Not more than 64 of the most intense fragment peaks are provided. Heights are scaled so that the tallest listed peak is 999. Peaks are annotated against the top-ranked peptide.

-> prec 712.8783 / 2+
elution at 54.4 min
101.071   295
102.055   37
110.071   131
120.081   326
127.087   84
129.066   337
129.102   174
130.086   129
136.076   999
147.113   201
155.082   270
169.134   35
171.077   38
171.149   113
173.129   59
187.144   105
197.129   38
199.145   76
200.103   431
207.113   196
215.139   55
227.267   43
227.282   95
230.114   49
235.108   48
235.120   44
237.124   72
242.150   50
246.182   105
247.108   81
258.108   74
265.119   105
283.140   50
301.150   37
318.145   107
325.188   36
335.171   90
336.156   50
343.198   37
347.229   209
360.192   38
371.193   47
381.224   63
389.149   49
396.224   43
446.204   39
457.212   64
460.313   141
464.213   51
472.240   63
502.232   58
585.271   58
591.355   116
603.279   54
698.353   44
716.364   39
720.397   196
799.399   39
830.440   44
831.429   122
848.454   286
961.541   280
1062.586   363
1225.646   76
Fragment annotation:
101.071	a2
102.055	immonium E
129.066	b2
129.102	y1-H2O
130.086	y1-NH3
136.076	immonium Y
147.113	y1
187.144	internal TL-CO
197.129	internal TL-H2O
200.103	b3
207.113	internal AY-CO
215.139	internal TL
230.114	internal QE-CO
235.108	internal AY
237.124	internal YT-CO
242.150	internal LQ
246.182	y2
247.108	internal YT-H2O
258.108	internal QE
265.119	internal YT
318.145	internal AYT-H2O
325.188	internal TLQ-H2O
336.156	internal AYT
343.198	internal TLQ
347.229	y3
371.193	internal LQE
389.149	internal QEM
446.204	b5-H2O
460.313	y4
464.213	b5
472.240	internal TLQE
502.232	internal LQEM
591.355	y5
720.397	y6
830.440	y7-H2O
831.429	y7-NH3
848.454	y7
961.541	y8
1062.586	y9
1225.646	y10
Best candidate: GAAYTLQEMLTVK - confident
Formula: C63H105N15O20S; Theoretical neutral mass: 1423.7381 Da; Precursor mass error: +2.8 ppm; Bond coverage: 11 of 12; Precursor neutral mass: 1423.742 Da; Order not fixed by the main ion series: G1-A2

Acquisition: Peptides were produced with trypsin as the protease. Fragment ions were generated by HCD.